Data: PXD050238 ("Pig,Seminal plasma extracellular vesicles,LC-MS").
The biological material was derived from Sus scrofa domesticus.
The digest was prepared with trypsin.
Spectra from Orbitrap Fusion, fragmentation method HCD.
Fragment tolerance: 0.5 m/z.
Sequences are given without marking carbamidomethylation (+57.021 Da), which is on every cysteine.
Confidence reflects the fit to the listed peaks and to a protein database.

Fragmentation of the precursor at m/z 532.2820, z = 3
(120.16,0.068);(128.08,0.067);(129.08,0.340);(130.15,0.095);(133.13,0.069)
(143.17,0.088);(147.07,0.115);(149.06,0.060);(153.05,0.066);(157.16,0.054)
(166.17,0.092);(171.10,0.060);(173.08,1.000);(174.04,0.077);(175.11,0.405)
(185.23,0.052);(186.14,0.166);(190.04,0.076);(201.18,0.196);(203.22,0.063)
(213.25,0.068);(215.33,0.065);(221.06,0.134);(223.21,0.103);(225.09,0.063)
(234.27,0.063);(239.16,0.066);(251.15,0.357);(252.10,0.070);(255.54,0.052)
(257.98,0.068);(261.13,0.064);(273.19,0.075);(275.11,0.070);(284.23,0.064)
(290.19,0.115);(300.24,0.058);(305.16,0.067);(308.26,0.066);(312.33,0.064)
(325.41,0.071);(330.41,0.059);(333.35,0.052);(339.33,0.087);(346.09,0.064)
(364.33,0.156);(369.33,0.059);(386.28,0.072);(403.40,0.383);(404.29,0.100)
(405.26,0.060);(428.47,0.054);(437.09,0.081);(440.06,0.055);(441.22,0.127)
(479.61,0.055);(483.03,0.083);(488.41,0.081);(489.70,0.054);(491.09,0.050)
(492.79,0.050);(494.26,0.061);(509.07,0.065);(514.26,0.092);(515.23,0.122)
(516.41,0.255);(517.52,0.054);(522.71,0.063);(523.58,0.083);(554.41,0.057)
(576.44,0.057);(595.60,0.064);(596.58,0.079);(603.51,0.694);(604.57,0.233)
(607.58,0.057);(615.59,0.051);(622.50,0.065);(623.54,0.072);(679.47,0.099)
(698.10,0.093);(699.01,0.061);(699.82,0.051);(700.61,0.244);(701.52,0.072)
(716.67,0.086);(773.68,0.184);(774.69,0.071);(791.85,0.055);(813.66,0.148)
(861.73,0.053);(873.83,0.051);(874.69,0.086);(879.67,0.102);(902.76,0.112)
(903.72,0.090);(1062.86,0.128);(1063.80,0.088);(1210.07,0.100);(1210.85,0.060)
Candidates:
1. SLGKFCEGLSILN[+0.9840]R: 0.99
Mods: deamidation on N13
Monoisotopic mass: 1593.8185 Da
Mass error: +3.6 ppm
Intensity explained: 40%
Assigned peaks: 120.16 -> immonium F, 173.08 -> a2, 175.11 -> y1, 201.18 -> b2, 290.19 -> y2, 369.33 -> b4-NH3, 403.40 -> y3, 404.29 -> y3 13C, 516.41 -> y4, 517.52 -> y4 13C, 603.51 -> y5, 604.57 -> y5 13C, 698.10 -> y12++, 716.67 -> y6, 773.68 -> y7, 774.69 -> y7 13C, 879.67 -> b8, 902.76 -> y8, 1062.86 -> y9, 1063.80 -> y9 13C